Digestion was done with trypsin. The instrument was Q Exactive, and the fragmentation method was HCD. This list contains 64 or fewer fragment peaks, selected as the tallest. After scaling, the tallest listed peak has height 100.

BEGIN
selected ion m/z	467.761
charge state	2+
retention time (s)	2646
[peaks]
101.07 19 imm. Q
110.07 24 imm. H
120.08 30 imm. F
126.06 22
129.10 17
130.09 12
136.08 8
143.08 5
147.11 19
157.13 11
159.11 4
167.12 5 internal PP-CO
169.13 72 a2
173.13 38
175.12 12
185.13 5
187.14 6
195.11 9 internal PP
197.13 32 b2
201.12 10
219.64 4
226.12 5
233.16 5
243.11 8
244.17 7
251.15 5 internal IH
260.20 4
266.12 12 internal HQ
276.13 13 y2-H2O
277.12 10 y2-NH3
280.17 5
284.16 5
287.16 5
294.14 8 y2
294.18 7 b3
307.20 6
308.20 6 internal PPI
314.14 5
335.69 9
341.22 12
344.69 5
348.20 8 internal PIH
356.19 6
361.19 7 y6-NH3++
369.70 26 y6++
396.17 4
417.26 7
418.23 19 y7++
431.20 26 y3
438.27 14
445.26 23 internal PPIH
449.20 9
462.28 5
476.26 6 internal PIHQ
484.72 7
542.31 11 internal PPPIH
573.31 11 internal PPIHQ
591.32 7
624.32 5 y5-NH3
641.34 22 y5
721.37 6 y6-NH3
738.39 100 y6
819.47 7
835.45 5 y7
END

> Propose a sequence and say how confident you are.
VPPPIHQF (almost certain)

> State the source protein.
Large ribosomal subunit protein eL8 (RpL7A, P46223), residues 81 to 88.

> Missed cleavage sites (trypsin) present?
The peptide contains none.

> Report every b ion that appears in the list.
b2 and b3.

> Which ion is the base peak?
The ion observed at m/z 738.39 is y6. It represents the last 6 residues (PPIHQF), charge 1+.